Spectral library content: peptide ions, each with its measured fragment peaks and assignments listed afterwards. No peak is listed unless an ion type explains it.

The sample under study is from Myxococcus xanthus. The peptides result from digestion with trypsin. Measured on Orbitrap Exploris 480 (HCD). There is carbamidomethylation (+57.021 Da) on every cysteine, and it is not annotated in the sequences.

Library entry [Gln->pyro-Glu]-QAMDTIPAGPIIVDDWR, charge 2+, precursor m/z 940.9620
314.116 -> I=0.092 "b3+"
330.111 -> I=0.115 "internal MDT-H2O"
348.122 -> I=0.023 "internal MDT"
361.198 -> I=0.142 "y2+"
429.143 -> I=0.045 "b4+"
436.256 -> I=0.018 "internal PAGPI"
476.224 -> I=0.030 "y3+"
512.180 -> I=0.404 "b5-H2O+"
530.191 -> I=0.308 "b5+"
549.342 -> I=0.019 "internal PAGPII"
591.251 -> I=0.019 "y4+"
619.829 -> I=0.132 "y11++"
625.264 -> I=0.096 "b6-H2O+"
643.273 -> I=0.013 "b6+"
676.365 -> I=0.012 "y12++"
690.318 -> I=0.037 "y5+"
803.402 -> I=0.034 "y6+"
1013.540 -> I=0.047 "y8+"
1070.562 -> I=0.083 "y9+"
1141.598 -> I=0.024 "y10+"
1220.641 -> I=0.016 "y11-H2O+"
1238.651 -> I=1.000 "y11+"
1351.742 -> I=0.014 "y12+"
Est. probability: 99%

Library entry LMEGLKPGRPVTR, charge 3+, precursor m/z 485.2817
391.736 -> I=0.131 "y7++"
403.907 -> I=0.093 "y11+++"
447.588 -> I=0.230 "y12+++"
455.784 -> I=0.103 "y8++"
472.287 -> I=0.095 "y4+"
540.838 -> I=0.471 "y10++"
596.349 -> I=0.107 "y11-H2O++"
596.841 -> I=0.094 "y11-NH3++"
605.357 -> I=1.000 "y11++"
655.343 -> I=0.076 "b6-NH3+"
670.878 -> I=0.438 "y12++"
765.439 -> I=0.078 "y7-NH3+"
Est. probability: 99%

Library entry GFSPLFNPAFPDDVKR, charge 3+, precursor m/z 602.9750
262.117 -> I=0.066 "internal FN"
280.165 -> I=0.056 "internal SPL-H2O"
292.129 -> I=0.138 "b3+"
298.175 -> I=0.094 "internal SPL"
358.212 -> I=0.085 "internal PLF"
365.198 -> I=0.466 "y6++"
402.279 -> I=0.070 "y3+"
438.733 -> I=0.120 "y7++"
445.247 -> I=0.037 "internal FSPL"
472.256 -> I=0.219 "internal PLFN"
505.937 -> I=0.089 "y13+++"
506.271 -> I=0.122 "y13+++ M+1"
517.309 -> I=0.118 "y4+"
522.777 -> I=0.320 "y9++"
534.948 -> I=0.053 "y14+++"
579.797 -> I=0.088 "y10++"
632.339 -> I=0.101 "y5+"
640.346 -> I=0.073 "internal PLFNPA"
653.330 -> I=0.064 "y11++"
709.875 -> I=0.058 "y12++"
710.372 -> I=0.086 "y12++ M+1"
729.388 -> I=1.000 "y6+"
745.363 -> I=0.143 "b7-H2O+"
758.399 -> I=0.263 "y13++"
801.920 -> I=0.062 "y14++"
802.420 -> I=0.108 "y14++ M+1"
876.458 -> I=0.392 "y7+"
913.458 -> I=0.041 "b9-H2O+"
947.494 -> I=0.074 "y8+"
1044.545 -> I=0.413 "y9+"
1158.585 -> I=0.131 "y10+"
1305.656 -> I=0.065 "y11+"
Est. probability: 99%

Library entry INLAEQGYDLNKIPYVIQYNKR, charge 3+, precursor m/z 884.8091
261.123 -> I=0.041 "internal PY"
299.171 -> I=0.066 "internal NLA"
303.214 -> I=0.032 "y2+"
341.219 -> I=0.214 "b3+"
360.193 -> I=0.029 "internal PYV"
395.229 -> I=0.033 "b4-NH3+"
412.257 -> I=0.074 "b4+"
428.213 -> I=0.068 "internal NLAE"
541.299 -> I=0.063 "b5+"
580.321 -> I=0.052 "y4+"
590.827 -> I=0.339 "y9++"
669.359 -> I=0.046 "b6+"
708.380 -> I=0.109 "y5+"
804.428 -> I=0.068 "y6-NH3+"
821.464 -> I=0.144 "y6+"
824.978 -> I=0.032 "y13++"
879.146 -> I=0.034 "p-NH3+++"
882.490 -> I=0.031 "y14++"
920.531 -> I=0.079 "y7+"
964.023 -> I=0.037 "y15++"
964.525 -> I=0.049 "b17-NH3++"
992.537 -> I=0.165 "y16++"
1004.474 -> I=0.037 "b9+"
1048.061 -> I=0.106 "y17-NH3++"
1056.576 -> I=0.118 "y17++"
1083.603 -> I=0.062 "y8+"
1112.092 -> I=0.046 "y18-H2O++"
1112.571 -> I=0.070 "y18-NH3++"
1121.094 -> I=0.191 "y18++"
1148.087 -> I=0.039 "y19-NH3++"
1156.608 -> I=0.235 "y19++"
1163.612 -> I=0.030 "y9-NH3+"
1180.647 -> I=1.000 "y9+"
1213.146 -> I=0.130 "y20++"
1231.602 -> I=0.032 "b11+"
1270.173 -> I=0.042 "y21++"
1270.677 -> I=0.078 "y21++ M+1"
1293.737 -> I=0.093 "y10+"
1359.692 -> I=0.049 "b12+"
1472.775 -> I=0.102 "b13+"
Est. probability: 99%